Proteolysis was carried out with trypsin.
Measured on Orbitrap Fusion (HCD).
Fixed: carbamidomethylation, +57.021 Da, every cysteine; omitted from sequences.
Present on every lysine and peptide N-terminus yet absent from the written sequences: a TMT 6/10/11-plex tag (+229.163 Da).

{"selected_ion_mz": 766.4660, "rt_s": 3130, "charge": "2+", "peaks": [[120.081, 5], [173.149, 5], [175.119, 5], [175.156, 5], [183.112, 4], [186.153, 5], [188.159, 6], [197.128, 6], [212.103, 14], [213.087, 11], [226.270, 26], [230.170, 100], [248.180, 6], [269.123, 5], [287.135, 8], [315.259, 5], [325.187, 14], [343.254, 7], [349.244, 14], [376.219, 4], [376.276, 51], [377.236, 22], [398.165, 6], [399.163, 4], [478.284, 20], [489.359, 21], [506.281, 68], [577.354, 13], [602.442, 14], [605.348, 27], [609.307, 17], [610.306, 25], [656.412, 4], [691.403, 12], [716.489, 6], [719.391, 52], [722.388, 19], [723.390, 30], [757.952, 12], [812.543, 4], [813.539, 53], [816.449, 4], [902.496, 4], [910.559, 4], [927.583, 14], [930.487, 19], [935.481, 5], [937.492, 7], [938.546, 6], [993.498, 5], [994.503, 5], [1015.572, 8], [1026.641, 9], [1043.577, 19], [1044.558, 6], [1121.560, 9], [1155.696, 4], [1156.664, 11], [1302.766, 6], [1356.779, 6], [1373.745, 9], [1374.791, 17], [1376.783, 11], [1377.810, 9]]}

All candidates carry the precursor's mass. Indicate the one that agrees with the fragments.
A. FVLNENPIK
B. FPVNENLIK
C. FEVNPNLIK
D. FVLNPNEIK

C

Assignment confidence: firm
Annotation: imm(F) (120.081) | int NP (212.103) | intact tag (230.170) | int PNL (325.187) | a1 (349.244) | y1 (376.276) | b1 (377.236) | a2 (478.284) | y2 (489.359) | b2 (506.281) | a3 (577.354) | y3 (602.442) | b3 (605.348) | y4 (716.489) | b4 (719.391) | p-NH3^2 (757.952) | y5 (813.539) | b5 (816.449) | a6 (902.496) | y6-NH3 (910.559) | y6 (927.583) | b6 (930.487) | a7 (1015.572) | y7 (1026.641) | b7 (1043.577) | y8 (1155.696) | b8 (1156.664)